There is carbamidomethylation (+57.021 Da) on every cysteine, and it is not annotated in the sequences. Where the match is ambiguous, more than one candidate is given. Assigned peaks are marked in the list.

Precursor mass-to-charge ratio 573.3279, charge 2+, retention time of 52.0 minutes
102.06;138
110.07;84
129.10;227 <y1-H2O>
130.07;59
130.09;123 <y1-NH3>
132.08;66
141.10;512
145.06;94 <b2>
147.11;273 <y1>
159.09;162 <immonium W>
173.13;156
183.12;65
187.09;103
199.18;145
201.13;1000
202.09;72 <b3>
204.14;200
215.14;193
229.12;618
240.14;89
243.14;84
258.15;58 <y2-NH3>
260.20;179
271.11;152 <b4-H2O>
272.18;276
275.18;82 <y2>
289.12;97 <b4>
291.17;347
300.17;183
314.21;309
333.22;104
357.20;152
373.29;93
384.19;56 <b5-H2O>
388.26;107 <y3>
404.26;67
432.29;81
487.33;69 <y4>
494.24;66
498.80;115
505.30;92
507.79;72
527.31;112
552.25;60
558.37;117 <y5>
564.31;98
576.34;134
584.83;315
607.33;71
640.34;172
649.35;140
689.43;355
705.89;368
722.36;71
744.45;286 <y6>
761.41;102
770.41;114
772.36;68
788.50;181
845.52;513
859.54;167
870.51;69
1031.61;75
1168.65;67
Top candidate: SGGSIWAVIQK (prob. 0.99)
Matched intensity: 18% | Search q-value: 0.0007 | Observed mass: 1144.641 Da

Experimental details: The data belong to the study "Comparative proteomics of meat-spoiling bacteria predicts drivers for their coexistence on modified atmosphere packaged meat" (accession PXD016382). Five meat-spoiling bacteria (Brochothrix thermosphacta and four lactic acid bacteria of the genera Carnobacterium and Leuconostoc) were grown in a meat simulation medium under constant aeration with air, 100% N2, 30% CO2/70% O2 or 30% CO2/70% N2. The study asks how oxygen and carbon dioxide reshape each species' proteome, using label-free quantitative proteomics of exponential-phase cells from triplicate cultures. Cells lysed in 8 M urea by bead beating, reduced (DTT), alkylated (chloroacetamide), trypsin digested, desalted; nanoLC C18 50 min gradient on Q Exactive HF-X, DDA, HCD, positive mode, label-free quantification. The sample: material: bacterial cells; medium: meat simulation medium; time: exponential growth phase. Digestion protease: trypsin. Run on Q Exactive HF-X, fragmented with HCD.